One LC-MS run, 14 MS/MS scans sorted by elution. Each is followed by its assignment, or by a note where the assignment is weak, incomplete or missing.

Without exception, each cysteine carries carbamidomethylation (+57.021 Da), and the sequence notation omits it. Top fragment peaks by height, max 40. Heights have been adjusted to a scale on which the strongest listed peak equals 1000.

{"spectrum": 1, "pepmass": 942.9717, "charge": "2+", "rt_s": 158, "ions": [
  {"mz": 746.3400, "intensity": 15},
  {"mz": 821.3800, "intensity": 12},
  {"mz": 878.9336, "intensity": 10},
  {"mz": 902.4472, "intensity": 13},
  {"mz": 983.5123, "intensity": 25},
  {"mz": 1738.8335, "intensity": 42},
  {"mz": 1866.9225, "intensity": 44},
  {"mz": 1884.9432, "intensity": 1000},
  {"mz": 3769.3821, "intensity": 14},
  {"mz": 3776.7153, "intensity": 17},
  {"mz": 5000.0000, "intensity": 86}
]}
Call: SAQNAHHRPPSQVVNDK [0.60]
Fragment matches:
746.34 → b7
902.45 → b8
983.51 → y9
1738.83 → b16
1884.94 → precursor

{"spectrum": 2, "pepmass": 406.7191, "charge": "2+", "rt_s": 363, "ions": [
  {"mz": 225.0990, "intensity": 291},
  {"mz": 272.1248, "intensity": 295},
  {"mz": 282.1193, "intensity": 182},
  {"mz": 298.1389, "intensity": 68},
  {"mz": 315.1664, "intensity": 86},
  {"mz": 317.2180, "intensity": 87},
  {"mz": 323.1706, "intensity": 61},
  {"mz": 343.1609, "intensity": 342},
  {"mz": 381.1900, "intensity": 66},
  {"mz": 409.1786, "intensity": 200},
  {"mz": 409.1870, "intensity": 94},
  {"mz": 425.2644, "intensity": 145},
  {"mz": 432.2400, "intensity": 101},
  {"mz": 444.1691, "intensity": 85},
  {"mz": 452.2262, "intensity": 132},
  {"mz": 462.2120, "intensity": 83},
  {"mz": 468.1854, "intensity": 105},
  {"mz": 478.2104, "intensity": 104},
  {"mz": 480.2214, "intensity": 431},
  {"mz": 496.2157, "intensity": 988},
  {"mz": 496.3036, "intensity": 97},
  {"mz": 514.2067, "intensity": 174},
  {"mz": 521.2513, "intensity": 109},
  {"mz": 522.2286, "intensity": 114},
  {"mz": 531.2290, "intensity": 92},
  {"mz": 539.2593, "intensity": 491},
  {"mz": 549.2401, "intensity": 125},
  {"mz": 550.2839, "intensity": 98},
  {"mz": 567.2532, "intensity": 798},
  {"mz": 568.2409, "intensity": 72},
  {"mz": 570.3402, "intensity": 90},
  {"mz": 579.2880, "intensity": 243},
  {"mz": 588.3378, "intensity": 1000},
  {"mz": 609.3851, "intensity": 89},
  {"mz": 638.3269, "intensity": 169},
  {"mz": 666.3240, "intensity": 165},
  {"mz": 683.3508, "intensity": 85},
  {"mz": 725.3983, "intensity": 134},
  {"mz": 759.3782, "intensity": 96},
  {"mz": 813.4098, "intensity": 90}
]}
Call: SHINDVK [0.35]; SHLNDVK [0.35]
Mass alone cannot separate the I and L versions.
Fragment matches under the best match:
225.10 → b2
343.16 → int(IND)
452.23 → b4
480.22 → int(HIND)
539.26 → a5
549.24 → b5-H2O
567.25 → b5
588.34 → y5
638.33 → a6
666.32 → b6
725.40 → y6

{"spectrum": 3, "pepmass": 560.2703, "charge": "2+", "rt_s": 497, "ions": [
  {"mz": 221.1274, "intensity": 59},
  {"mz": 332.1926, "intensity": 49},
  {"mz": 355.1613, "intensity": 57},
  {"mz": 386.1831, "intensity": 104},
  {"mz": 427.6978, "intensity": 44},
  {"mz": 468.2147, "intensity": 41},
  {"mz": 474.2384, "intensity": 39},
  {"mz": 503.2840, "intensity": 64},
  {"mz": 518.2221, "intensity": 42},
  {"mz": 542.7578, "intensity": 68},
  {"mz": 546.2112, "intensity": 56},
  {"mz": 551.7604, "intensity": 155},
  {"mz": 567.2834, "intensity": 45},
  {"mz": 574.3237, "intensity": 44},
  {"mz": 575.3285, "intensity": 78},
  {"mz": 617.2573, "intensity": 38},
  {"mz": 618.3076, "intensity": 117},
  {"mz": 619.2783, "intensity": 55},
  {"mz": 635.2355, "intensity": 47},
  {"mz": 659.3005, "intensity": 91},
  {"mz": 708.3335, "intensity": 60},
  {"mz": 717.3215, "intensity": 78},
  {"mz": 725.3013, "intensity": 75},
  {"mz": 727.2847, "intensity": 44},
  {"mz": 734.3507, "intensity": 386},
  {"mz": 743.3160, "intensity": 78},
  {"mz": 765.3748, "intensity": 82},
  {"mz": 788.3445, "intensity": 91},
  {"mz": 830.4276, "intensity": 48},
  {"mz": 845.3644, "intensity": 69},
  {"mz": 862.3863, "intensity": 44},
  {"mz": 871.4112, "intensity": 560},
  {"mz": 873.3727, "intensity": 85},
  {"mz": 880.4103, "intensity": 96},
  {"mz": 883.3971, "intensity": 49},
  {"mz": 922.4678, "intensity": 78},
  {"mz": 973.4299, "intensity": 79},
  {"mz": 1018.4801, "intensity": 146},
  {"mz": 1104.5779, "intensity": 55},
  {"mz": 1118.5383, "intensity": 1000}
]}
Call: TFHCLEGQK [0.99]
Fragment matches:
221.13 → a2
332.19 → y3
386.18 → b3
427.70 → y7-NH3^2
518.22 → a4
546.21 → b4
551.76 → precursor-NH3^2
574.32 → y5
659.30 → b5
717.32 → y6-NH3
734.35 → y6
788.34 → b6
845.36 → b7
871.41 → y7
973.43 → b8
1018.48 → y8

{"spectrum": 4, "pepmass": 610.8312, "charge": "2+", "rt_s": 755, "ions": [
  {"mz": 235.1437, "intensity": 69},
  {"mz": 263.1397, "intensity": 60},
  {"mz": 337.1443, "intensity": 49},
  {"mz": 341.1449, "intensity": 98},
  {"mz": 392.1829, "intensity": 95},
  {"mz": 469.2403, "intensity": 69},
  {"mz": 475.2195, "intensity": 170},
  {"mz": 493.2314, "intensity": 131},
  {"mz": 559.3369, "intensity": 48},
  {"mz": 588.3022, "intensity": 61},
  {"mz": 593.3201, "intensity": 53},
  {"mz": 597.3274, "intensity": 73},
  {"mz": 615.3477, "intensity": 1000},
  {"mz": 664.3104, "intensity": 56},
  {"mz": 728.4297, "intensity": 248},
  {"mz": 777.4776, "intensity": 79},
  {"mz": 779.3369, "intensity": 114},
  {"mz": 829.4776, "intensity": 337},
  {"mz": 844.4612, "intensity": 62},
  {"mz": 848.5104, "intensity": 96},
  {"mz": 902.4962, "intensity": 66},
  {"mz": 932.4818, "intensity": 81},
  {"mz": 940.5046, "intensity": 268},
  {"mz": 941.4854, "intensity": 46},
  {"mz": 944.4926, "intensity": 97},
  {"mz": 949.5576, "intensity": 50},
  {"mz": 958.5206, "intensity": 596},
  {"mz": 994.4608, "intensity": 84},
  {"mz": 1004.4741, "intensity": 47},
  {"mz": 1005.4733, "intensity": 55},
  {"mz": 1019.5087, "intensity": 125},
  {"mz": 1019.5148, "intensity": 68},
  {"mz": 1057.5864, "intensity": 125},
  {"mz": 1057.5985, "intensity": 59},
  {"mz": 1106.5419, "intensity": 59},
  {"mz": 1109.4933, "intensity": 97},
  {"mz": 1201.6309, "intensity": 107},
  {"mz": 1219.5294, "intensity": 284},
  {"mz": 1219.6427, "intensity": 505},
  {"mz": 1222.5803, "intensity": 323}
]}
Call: YLETVPENKK [0.70]
Fragment matches:
341.14 → int(PEN)
469.24 → int(PENK)
588.30 → b5-H2O
597.33 → y5-H2O
615.35 → y5
944.49 → y8
1057.59 → y9

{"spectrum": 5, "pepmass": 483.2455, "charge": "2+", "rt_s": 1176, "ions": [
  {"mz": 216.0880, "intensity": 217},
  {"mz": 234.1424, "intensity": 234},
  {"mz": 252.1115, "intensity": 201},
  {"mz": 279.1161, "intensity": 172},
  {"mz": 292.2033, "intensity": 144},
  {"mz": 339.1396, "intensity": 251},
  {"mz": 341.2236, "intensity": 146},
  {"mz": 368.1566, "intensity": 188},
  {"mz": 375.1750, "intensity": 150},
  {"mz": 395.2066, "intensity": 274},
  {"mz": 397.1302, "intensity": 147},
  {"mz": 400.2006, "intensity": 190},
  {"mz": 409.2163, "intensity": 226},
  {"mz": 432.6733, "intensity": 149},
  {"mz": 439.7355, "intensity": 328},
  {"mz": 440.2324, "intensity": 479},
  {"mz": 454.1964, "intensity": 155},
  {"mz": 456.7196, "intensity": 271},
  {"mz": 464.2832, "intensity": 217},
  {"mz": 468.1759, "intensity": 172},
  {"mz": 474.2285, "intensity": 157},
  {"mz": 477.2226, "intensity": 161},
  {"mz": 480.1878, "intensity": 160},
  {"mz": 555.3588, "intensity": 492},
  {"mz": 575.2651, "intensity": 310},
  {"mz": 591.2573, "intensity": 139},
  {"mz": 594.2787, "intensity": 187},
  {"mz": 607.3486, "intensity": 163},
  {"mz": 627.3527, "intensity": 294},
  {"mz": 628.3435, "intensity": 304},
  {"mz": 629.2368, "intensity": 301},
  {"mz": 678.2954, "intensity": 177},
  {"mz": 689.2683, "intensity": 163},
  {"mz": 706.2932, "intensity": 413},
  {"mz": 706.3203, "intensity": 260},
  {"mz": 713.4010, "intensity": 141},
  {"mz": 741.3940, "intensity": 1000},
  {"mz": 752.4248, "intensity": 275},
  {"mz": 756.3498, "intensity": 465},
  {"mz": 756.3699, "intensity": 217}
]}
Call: SHNYFGLK [0.80]
Fragment matches:
339.14 → b3
439.74 → y7^2
464.28 → y4
627.35 → y5
678.30 → a6
689.27 → b6-NH3
706.29 → b6
741.39 → y6

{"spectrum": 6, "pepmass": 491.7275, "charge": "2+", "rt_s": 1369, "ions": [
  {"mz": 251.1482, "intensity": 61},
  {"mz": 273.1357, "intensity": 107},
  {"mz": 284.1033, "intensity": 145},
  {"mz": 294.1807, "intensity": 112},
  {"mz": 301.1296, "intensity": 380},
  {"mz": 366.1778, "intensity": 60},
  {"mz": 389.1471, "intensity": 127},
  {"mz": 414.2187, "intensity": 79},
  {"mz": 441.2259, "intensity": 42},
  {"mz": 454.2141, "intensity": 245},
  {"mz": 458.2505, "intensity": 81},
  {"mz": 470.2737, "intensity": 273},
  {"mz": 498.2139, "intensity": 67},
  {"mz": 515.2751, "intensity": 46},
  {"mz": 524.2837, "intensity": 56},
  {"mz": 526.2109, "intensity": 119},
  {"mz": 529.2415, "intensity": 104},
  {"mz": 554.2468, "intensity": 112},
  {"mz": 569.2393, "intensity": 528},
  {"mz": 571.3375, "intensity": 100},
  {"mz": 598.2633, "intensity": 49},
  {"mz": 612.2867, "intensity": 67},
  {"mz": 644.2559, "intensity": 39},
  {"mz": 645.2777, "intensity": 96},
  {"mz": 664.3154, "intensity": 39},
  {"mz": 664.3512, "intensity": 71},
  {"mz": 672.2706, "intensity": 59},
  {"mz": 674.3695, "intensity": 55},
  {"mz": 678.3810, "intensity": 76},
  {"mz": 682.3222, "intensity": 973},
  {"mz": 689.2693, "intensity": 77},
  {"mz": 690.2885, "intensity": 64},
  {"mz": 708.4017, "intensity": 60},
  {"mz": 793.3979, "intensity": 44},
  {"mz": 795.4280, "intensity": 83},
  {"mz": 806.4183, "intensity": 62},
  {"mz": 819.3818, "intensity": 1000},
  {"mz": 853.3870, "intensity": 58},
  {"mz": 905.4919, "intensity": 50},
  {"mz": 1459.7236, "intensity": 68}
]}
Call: YHIDCFK [0.80]
Fragment matches:
251.15 → int(HI)
273.14 → a2
294.18 → y2
301.13 → b2
366.18 → int(HID)
389.15 → int(IDC)
414.22 → b3
454.21 → y3
526.21 → int(HIDC)
529.24 → b4
569.24 → y4
664.32 → y5-H2O
682.32 → y5
689.27 → b5
819.38 → y6

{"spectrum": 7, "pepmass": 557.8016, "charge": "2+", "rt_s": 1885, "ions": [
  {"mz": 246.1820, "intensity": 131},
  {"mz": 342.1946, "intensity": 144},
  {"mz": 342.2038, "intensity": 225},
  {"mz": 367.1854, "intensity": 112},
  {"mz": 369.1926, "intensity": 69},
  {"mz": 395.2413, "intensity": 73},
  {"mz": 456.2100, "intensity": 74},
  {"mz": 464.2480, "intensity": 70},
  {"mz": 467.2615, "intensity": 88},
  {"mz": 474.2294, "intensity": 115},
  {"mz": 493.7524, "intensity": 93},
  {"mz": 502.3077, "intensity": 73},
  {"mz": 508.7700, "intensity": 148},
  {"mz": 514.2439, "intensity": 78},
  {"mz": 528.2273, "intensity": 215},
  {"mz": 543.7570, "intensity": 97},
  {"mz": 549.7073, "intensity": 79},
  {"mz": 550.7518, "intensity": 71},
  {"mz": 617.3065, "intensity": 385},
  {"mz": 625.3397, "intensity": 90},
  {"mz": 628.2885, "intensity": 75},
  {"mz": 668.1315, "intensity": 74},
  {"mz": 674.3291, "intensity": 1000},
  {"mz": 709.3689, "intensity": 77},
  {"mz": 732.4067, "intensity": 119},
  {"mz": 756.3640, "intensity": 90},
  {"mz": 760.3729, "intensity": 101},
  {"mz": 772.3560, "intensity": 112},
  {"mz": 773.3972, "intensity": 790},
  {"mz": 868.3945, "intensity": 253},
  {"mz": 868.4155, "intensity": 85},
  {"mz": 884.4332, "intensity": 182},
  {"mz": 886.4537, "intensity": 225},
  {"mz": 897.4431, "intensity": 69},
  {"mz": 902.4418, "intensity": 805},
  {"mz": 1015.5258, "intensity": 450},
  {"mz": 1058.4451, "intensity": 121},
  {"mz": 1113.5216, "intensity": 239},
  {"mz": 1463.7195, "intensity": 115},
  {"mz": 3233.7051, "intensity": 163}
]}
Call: VLEVGPVNCK [0.98]
Fragment matches:
342.20 → b3
617.31 → y5
674.33 → y6
773.40 → y7
884.43 → y8-H2O
902.44 → y8
1015.53 → y9

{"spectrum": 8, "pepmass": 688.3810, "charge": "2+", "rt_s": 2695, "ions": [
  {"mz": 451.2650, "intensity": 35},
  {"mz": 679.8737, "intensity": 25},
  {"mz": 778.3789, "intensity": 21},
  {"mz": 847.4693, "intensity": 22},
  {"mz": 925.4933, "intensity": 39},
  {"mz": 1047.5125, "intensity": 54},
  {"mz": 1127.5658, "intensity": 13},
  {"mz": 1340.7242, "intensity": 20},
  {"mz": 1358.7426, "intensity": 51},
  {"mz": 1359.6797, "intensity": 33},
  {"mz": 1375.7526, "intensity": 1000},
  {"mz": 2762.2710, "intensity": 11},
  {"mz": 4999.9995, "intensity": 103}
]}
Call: QMLRPAIDIYR [0.60]
Fragment matches:
451.27 → y3
679.87 → precursor-NH3^2
847.47 → y7
925.49 → b8
1375.75 → precursor

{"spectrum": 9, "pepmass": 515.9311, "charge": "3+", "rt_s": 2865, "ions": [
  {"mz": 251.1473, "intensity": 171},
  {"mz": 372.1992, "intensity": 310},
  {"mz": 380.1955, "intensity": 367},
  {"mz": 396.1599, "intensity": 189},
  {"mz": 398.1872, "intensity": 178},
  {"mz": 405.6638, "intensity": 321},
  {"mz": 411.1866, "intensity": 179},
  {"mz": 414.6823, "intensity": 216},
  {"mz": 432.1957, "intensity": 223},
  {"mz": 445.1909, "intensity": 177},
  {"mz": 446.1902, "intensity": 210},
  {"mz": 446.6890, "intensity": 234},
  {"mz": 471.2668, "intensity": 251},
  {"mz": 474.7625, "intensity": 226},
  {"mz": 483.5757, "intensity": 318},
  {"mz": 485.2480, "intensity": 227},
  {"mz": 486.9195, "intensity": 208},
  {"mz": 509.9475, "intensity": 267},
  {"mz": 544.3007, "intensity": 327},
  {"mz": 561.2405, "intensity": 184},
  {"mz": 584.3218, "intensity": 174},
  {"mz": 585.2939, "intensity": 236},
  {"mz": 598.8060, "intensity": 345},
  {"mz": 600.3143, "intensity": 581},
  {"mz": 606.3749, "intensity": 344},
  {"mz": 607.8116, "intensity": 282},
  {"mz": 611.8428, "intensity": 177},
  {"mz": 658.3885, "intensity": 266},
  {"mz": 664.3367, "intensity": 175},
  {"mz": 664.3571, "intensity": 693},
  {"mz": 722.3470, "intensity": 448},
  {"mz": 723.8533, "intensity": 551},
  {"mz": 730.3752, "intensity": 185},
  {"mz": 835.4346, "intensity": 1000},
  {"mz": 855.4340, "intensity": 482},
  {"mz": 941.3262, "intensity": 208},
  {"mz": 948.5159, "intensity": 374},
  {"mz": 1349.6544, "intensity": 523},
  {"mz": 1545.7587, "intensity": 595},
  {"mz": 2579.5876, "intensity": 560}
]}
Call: SMLEHLLHCHLR [0.98]
Fragment matches:
474.76 → y7^2
486.92 → y11^3
585.29 → y4
598.81 → y9-H2O^2
607.81 → y9^2
664.36 → y10^2
722.35 → y5
835.43 → y6
948.52 → y7

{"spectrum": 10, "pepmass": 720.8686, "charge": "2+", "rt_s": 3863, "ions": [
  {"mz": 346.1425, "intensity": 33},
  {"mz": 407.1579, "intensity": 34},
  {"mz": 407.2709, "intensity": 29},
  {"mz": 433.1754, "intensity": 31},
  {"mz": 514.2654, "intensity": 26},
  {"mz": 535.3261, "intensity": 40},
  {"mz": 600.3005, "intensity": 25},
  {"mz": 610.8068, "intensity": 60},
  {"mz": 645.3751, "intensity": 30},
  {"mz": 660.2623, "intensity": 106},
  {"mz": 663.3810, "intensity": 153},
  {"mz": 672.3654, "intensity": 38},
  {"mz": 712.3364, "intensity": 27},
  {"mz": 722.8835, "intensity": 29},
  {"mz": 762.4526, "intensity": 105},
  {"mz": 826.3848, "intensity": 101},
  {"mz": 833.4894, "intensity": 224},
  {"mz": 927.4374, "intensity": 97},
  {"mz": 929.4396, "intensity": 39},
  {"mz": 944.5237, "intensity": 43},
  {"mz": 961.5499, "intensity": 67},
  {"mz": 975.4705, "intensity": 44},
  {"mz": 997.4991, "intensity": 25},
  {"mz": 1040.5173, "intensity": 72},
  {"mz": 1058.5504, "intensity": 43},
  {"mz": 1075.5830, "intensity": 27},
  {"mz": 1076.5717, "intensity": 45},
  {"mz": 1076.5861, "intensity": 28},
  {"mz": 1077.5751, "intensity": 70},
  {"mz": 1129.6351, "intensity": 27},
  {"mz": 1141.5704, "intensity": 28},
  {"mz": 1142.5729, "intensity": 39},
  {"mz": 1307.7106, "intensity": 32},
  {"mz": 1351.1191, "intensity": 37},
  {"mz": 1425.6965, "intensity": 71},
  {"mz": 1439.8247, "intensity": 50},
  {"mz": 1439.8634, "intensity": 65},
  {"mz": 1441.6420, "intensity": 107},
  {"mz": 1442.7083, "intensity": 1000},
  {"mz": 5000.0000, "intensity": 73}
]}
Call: IWTITGSMNYVR [0.80]; LWTITGSMNYVR [0.10]
Mass alone cannot separate the I and L versions.
Fragment matches under the best match:
672.37 → b6
826.38 → y7
927.44 → y8
1040.52 → y9
1141.57 → y10
1142.57 → y10 isotope
Likely interfering peptide: EAYDQAVQQFLK/2 at m/z 720.36, with y4 535.33, y5 663.38, y6 762.45, y7 833.49, y8 961.55, y9 1076.57

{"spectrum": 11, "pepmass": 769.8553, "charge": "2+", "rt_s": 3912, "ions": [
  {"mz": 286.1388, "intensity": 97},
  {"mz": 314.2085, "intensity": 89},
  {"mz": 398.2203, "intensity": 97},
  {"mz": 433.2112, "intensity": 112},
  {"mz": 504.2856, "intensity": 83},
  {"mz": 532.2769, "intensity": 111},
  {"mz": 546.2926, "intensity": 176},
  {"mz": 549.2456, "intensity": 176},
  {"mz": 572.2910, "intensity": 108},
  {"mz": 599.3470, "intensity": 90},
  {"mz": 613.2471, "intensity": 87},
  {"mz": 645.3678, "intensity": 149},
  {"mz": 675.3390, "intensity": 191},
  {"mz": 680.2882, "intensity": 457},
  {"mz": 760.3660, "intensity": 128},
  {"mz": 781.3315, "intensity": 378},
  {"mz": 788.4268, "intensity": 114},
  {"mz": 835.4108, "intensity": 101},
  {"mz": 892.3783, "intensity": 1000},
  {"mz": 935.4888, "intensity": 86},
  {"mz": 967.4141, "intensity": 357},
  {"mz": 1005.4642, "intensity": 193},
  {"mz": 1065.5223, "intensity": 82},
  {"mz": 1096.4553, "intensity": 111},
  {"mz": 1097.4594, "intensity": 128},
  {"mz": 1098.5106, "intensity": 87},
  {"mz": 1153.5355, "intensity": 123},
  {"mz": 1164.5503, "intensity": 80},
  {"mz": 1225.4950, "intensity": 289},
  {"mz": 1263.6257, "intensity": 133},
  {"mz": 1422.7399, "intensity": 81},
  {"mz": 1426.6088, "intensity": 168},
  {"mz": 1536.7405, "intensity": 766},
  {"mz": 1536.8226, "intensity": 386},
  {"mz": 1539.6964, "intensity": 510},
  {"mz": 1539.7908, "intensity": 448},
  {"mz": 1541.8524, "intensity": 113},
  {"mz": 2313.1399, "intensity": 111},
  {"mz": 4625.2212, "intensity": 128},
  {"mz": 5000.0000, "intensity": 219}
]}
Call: TLVEEWTMVCDR [0.99]
Fragment matches:
314.21 → b3
549.25 → y4
572.29 → b5
613.25 → y9^2
680.29 → y5
781.33 → y6
967.41 → y7
1096.46 → y8
1097.46 → y8 isotope
1225.50 → y9
Likely interfering peptide: VGEVFLPDDQDFR/2 at m/z 768.87, with b3 286.14, b5 532.28, y7 892.38, y8 1005.46

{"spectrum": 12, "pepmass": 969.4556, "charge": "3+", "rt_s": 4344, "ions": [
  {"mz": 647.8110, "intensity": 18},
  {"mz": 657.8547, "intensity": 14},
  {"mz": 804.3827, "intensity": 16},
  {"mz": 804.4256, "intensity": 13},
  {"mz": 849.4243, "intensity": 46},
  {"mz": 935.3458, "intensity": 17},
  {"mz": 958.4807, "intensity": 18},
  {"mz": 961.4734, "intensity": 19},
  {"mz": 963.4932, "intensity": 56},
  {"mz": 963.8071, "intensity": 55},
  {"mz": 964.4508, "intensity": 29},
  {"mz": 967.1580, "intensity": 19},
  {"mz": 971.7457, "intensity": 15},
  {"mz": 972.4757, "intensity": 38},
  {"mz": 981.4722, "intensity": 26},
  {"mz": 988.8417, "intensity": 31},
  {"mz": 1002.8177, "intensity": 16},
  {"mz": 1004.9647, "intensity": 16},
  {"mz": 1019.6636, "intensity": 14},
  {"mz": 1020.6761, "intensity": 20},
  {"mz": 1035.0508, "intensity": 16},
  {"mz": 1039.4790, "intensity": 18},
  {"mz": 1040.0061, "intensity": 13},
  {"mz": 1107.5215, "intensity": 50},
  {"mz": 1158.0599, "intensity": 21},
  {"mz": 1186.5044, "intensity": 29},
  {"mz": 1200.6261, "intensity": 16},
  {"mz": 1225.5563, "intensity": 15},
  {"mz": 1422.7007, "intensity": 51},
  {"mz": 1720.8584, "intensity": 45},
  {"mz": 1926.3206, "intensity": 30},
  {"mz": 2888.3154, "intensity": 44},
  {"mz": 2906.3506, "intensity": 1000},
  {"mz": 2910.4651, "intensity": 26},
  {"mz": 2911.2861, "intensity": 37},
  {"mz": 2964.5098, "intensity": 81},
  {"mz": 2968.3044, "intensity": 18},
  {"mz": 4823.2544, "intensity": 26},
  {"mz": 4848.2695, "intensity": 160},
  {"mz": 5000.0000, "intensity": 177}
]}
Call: DNLLRPHWFQDGQLNMTYNCLDR [0.60]
Fragment matches:
804.38 → b13^2
1186.50 → y9
1422.70 → b11
1720.86 → b14
2906.35 → precursor

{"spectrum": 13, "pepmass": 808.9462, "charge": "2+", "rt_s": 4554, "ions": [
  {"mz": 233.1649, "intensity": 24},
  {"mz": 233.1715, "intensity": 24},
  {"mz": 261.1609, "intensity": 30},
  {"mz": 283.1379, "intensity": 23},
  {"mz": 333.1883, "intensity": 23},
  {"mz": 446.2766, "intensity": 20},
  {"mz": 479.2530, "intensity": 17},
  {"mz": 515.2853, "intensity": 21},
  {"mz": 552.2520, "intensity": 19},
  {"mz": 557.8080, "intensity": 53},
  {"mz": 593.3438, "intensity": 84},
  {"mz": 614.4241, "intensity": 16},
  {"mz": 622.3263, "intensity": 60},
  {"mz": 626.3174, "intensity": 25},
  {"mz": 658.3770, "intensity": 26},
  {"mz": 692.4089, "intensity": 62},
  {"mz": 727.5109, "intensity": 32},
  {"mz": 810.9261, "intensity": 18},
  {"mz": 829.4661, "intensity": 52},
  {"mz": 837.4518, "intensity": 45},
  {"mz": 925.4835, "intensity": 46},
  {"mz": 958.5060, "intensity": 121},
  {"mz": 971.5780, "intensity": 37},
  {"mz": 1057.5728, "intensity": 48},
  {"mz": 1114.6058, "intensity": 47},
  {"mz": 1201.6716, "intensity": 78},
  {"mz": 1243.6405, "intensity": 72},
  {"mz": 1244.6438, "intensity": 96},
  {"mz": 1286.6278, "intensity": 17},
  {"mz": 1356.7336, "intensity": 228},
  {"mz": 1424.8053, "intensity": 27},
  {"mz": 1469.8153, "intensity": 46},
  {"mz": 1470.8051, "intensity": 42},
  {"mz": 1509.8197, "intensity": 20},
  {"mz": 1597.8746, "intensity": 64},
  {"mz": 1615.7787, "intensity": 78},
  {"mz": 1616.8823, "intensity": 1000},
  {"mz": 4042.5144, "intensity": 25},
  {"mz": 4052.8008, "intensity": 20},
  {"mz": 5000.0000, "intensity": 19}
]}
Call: FVIEGIEHVFITGR [0.75]; FIVEGIEHVFITGR [0.25]
The peaks leave doubt about the order of one residue pair.
Fragment matches under the best match:
333.19 → y3
446.28 → y4
593.34 → y5
692.41 → y6
829.47 → y7
925.48 → b8
958.51 → y8
1469.82 → y13
1616.88 → precursor

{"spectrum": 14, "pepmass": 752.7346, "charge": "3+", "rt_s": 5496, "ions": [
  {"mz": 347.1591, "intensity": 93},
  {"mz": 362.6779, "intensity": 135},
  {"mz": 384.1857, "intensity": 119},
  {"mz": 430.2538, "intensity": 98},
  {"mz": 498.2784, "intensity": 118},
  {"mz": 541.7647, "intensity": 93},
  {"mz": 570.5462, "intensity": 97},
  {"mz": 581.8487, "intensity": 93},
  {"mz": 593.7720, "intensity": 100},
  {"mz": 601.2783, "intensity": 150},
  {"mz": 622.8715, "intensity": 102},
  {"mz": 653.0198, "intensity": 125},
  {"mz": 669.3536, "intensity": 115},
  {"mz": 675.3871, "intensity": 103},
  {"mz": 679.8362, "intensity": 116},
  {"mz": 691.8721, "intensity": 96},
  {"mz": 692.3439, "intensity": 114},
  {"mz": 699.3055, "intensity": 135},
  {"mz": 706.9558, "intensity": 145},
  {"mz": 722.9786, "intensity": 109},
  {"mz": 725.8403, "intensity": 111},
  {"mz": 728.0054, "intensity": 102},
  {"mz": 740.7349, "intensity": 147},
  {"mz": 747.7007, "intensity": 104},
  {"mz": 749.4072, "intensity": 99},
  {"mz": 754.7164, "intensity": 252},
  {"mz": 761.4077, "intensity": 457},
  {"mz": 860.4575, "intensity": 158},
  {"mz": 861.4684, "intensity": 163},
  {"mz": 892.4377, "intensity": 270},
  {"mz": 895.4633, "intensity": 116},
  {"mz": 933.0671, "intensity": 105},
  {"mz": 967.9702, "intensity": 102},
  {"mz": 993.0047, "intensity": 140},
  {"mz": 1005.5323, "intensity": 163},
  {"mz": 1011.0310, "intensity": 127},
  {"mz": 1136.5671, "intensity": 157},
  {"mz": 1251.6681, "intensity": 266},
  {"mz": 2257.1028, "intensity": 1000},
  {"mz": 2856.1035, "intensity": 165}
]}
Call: LLAETPLLPSSELHSSSSFLK [0.45]; DSKDHLIISIELMSIDDIAK [0.20]
The evidence is split between these peptides.
Fragment matches under the best match:
892.44 → y8
1005.53 → y9
1251.67 → b12

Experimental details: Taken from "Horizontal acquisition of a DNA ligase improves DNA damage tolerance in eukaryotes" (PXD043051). Sample organism: Adineta vaga. The protease used was trypsin. Acquisition was done on timsTOF Pro.